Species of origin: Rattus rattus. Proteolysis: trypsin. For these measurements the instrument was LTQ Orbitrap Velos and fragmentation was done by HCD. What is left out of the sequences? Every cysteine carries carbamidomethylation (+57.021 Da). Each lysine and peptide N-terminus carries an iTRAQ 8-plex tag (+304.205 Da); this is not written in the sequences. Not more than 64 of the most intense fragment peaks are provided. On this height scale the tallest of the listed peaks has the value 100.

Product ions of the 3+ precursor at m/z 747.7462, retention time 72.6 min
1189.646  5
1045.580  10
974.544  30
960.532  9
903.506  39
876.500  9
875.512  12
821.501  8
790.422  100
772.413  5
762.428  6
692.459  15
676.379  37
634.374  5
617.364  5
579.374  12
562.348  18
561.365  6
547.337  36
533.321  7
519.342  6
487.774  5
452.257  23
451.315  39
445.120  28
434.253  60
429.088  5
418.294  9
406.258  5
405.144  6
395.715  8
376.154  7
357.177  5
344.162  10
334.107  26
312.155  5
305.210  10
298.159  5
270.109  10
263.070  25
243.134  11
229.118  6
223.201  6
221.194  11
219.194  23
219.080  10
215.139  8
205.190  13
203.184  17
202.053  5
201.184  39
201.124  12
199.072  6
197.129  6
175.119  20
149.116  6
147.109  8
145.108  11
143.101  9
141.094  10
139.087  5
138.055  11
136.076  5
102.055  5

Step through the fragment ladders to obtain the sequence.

The uncharged mass of the precursor at m/z 747.7462 (3+) is 2240.217 Da.

y-ion ladder, read starting at the C-terminus, from H2O plus a proton (19.018):
y1 451.315: +432.297 = K(+304.21)
y2 579.374: +128.059 = Q
y3 692.459: +113.085 = L/I
y4 821.501: +129.042 = E
From the last y ion to the intact peptide (MH+): 1419.72 = unidentified residues

Beginning at a proton (1.007), read the b ions from the N-terminus:
b1 434.253: +433.246 = E with the terminal +304.21
b2 547.337: +113.084 = L/I
b3 676.379: +129.042 = E
b4 790.422: +114.043 = N
b5 903.506: +113.084 = L/I
b6 974.544: +71.038 = A
b7 1045.580: +71.036 = A

Given the precursor mass, the b ion at 1045.580 and the y ion at 821.501 break bonds that are 375.15 apart: unidentified residues

That gives ELENLAA(375.15 Da)ELQK; these steps do not settle the rest. L stands for leucine or isoleucine, which have the same mass.

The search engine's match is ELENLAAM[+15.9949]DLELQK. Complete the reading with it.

375.15: M[+15.9949]DL, 375.146 by calculation
Calculated mass 2240.218 Da; observed 2240.217 Da.

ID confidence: firm, 99%
Assignments:
immonium E 102.055
int(DL-CO) 201.124
int(LE-CO) 215.139
int(AM[+15.9949]) 219.080
int(DL) 229.118
int(LE) 243.134
int(M[+15.9949]D) 263.070
whole tag 305.210
int(AM[+15.9949]D) 334.107
int(LEN) 357.177
int(M[+15.9949]DL) 376.154
int(AAM[+15.9949]D) 405.144
a1 406.258
b1 434.253
y1 451.315
a2 519.342
b2 547.337
y2-H2O 561.365
y2-NH3 562.348
y2 579.374
b3 676.379
y3 692.459
a4 762.428
b4-H2O 772.413
b4 790.422
y4 821.501
a5 875.512
b5 903.506
b6 974.544
b7 1045.580